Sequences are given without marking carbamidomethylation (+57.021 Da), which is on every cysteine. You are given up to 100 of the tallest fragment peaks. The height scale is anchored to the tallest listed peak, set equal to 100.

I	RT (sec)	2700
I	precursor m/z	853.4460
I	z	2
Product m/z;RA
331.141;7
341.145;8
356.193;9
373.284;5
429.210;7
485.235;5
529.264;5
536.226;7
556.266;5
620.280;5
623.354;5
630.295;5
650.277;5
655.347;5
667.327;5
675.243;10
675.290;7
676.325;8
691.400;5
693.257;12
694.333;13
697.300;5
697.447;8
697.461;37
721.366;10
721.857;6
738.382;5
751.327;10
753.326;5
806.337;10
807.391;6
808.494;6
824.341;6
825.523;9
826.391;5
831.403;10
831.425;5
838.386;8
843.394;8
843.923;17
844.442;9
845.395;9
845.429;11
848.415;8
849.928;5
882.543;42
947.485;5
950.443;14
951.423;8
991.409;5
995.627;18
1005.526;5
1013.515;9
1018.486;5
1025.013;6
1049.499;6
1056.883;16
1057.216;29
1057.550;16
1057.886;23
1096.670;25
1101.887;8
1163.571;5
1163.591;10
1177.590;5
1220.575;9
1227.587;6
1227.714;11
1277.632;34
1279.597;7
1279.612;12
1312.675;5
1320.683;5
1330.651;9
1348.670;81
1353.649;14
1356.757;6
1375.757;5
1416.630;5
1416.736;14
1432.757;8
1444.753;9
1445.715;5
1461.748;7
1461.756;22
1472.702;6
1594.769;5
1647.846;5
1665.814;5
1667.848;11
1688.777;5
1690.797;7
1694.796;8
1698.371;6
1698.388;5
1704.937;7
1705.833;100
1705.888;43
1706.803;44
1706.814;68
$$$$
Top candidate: EGYEMTIGQPQVILK (confidence 99%)
Molecular formula: C76H124N18O24S; Theoretical neutral mass: 1704.8757 Da; Precursor error: +1.0 ppm; Matched intensity: 20%; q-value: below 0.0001; From protein: Large ribosomal subunit assembly factor BipA (typA, A0A3M7TIZ1); Residues the ladder does not order: E1-Y3, P10-V12, I13-K15
Annotation: {"y3": 373.28, "y6": 697.46, "y7": 825.52, "y8": 882.54, "y9": 995.63, "y10": 1096.67, "y11": 1227.71, "y12": 1356.76, "b7": 824.34, "y7-NH3": 808.49, "b6-H2O": 693.26, "b7-H2O": 806.34, "b9-H2O": 991.41, "prec-H2O++": 844.44, "prec": 1705.89}

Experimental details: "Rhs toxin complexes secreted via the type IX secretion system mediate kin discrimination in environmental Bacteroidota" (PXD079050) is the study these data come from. Source organism: Chryseobacterium nematophagum. The sample: material: culture supernatant (secreted proteins); time: overnight culture; extract: TCA precipitation. The digestion used trypsin. Mass spectrometer used: timsTOF HT.